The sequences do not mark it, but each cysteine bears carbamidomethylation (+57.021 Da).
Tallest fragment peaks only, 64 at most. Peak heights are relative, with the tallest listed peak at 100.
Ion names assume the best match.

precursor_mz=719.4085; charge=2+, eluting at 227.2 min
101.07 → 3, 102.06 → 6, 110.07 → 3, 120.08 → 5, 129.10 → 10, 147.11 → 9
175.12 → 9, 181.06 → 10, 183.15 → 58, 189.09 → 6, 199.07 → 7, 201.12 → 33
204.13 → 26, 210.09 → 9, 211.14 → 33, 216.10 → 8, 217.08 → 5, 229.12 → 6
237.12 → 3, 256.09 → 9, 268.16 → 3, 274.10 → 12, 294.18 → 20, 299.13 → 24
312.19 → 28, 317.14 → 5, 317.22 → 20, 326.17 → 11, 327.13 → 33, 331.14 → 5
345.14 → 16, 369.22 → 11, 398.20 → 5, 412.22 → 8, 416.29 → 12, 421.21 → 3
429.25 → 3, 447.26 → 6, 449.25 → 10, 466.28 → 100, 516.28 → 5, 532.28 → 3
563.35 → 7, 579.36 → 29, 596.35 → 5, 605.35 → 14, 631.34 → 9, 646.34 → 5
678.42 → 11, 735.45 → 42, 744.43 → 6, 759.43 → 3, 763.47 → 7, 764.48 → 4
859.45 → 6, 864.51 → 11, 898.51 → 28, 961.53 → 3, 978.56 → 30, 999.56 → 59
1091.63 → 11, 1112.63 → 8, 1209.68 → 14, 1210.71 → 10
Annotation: 175.12 y1 +R, 369.22 y3 +PP, 466.28 y4 +P, 579.36 y5 +L, 678.42 y6 +V, 735.45 y7 +G, 898.51 y8 +Y, 999.56 y9 +T, 1112.63 y10 +I, 1209.68 y11 +P, 605.35 y11++, 229.12 b2 +DI, 326.17 b3 +P, 859.45 b8, 449.25 y4-NH3, 596.35 y11-H2O++, 201.12 a2, 183.15 int(IP-CO), 211.14 int(IP), 294.18 int(PIT-H2O), 312.19 int(PIT), 421.21 int(TYGV), 532.28 int(PITYG), 631.34 int(PITYGV)
Proposed peptides:
  DIPITYGVLPPPR (99%)
Mods: none
Formula: C68H108N16O18
Bond coverage: 10 of 12
Stretches of unproven order: D1-I2
Looks chimeric with: ESGAINTSLFVLGK (2+, m/z 718.39): 147.11 y1, 204.13 y2, 217.08 b2, 274.10 b3, 317.22 y3, 345.14 b4, 416.29 y4, 563.35 y5, 763.47 y7, 864.51 y8, 978.56 y9

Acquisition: Sample species: Homo sapiens. Sample details: strain: K562; treatment: none (nuclear proteome); extract: nuclear extract, FASP digest; method: label-free, SAX fractionation; fraction: SAX pH 11. Frag. method: HCD.